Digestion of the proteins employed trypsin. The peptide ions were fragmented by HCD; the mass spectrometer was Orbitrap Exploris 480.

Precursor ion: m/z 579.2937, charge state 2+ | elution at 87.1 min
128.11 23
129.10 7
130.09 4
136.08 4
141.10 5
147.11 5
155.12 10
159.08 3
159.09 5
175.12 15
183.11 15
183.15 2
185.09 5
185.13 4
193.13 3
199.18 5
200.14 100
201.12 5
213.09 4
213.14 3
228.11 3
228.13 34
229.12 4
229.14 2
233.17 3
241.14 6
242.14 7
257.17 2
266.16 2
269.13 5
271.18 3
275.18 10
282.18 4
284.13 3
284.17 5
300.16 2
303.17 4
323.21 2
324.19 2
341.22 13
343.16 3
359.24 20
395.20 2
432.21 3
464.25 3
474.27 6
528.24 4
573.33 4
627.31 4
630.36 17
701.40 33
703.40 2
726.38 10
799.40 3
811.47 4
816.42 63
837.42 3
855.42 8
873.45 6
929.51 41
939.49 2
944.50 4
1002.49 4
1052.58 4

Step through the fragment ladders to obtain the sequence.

The precursor is at m/z 579.2937, its charge is 2+, and its neutral mass is 1156.573 Da.

The y-ion series, read from the C-terminus, with a start of 19.018 (water plus a proton):
y1 147.11: +128.09 = K
y2 284.17: +137.06 = H
y4 528.24: +244.07 = possibly D + E, or M(+15.99) + P
y5 627.31: +99.07 = V
y6 726.38: +99.07 = V
y7 855.42: +129.04 = E
y8 1002.49: +147.07 = F
Spacing between the final y ion and MH+: 155.09 = L/I with the terminal +42.01

b series, N-terminal end first, starting from the mass of a proton (1.007):
b 303.17: +302.16 = a stretch of undetermined residues
b 432.21: +129.04 = E
b 630.36: +198.15 = maybe V + V

Combined: [+42.0106]-LFEVV[gap 244.07]HK. These steps give only the mass of each gap. Read L as L or I.

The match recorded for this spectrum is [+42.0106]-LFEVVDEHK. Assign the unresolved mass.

244.07: DE, 244.070 by calculation
Calculated mass 1156.576 Da; observed 1156.573 Da.

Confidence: very likely, 85%
Peak identities: 128.11 (a1); 129.10 (y1-H2O); 130.09 (y1-NH3); 147.11 (y1); 266.16 (y2-H2O); 275.18 (a2); 284.17 (y2); 303.17 (b2); 395.20 (y3-H2O); 432.21 (b3); 528.24 (y4); 627.31 (y5); 630.36 (b5); 726.38 (y6); 837.42 (y7-H2O); 855.42 (y7); 1002.49 (y8)